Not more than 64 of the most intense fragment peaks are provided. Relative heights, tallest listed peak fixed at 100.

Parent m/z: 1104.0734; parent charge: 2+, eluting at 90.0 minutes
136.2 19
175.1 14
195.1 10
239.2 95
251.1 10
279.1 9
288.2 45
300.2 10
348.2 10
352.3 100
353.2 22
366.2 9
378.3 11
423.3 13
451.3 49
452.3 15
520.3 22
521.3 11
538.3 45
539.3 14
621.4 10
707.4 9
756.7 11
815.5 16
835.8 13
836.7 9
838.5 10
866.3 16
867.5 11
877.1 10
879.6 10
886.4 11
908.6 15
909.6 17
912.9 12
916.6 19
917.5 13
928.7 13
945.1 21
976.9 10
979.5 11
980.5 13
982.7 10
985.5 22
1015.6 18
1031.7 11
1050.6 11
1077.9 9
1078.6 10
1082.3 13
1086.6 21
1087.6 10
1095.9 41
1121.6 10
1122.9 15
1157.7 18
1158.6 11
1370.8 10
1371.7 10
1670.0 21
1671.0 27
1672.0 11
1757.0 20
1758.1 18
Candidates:
  THLVSPAMAAAAAVTGHFADIR	0.99
PTMs: none
Molecular formula: C97H155N29O28S
Calculated monoisotopic mass: 2206.1317 Da
Precursor mass error: +0.2 ppm
Backbone bonds with an ion: 15 of 21
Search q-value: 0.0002
Measured neutral mass: 2206.132 Da
Order taken from the database: T1-H2, P6-M8, G16-H17, F18-D20
Matched peaks: {"175.1": "y1", "288.2": "y2", "621.4": "y5", "815.5": "y7", "916.6": "y8", "1015.6": "y9", "1086.6": "y10", "1157.7": "y11", "1370.8": "y14", "1670.0": "y17", "835.8": "y17 2+", "1757.0": "y18", "928.7": "y19 2+", "239.2": "b2", "352.3": "b3", "451.3": "b4", "538.3": "b5", "908.6": "b9", "979.5": "b10", "1050.6": "b11", "1121.6": "b12", "520.3": "b5-H2O", "423.3": "a4", "353.2": "b3 13C", "452.3": "b4 13C", "539.3": "b5 13C", "917.5": "y8 13C", "1087.6": "y10 13C", "1158.6": "y11 13C", "1371.7": "y14 13C", "1671.0": "y17 13C", "1758.1": "y18 13C"}

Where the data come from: Protease for the digest: trypsin. Fragmentation was carried out by HCD, with Orbitrap Fusion as the instrument. Fragment tolerance: 0.5 m/z.